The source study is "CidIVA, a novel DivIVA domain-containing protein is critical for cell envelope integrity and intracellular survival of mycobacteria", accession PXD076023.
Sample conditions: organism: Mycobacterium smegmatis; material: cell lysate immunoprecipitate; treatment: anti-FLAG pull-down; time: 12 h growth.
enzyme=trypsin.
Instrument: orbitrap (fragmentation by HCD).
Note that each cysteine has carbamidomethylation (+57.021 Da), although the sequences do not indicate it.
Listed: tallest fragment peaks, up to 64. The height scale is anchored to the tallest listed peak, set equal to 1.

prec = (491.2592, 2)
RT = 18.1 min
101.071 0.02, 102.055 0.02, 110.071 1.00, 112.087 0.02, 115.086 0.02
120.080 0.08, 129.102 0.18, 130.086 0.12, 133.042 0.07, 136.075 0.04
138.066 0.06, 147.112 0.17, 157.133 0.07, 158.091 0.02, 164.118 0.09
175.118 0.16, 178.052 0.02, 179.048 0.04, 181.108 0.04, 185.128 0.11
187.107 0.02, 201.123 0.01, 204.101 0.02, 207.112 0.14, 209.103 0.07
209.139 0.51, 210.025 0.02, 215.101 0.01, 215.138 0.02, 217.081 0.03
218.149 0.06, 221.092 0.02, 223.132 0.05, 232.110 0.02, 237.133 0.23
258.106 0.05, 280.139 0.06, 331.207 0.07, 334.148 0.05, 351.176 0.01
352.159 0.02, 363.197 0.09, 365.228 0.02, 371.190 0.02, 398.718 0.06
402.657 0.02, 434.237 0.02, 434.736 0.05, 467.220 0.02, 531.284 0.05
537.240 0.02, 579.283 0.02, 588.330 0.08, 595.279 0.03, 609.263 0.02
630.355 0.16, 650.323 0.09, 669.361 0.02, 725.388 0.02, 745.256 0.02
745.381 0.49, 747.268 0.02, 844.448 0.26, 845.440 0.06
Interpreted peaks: [(102.055, "imm(E)"), (110.071, "imm(H)"), (112.087, "imm(R-NH3)"), (158.091, "y1-NH3"), (175.118, "y1"), (187.107, "VD-CO internal"), (209.139, "a2"), (215.101, "VD internal"), (237.133, "b2"), (258.106, "AEG internal"), (331.207, "y3"), (334.148, "b3-H2O"), (352.159, "b3"), (531.284, "y5"), (630.355, "y6"), (745.381, "y7"), (844.448, "y8")]
Best hit: HVDVAEGVR (prob. 0.99)
Formula: C41H68N14O14; Monoisotopic mass: 980.5039 Da; Explained intensity: 57%; Bond coverage: 6 of 8; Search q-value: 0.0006; Observed mass: 980.504 Da; Stretches of unproven order: A5-E6, G7-V8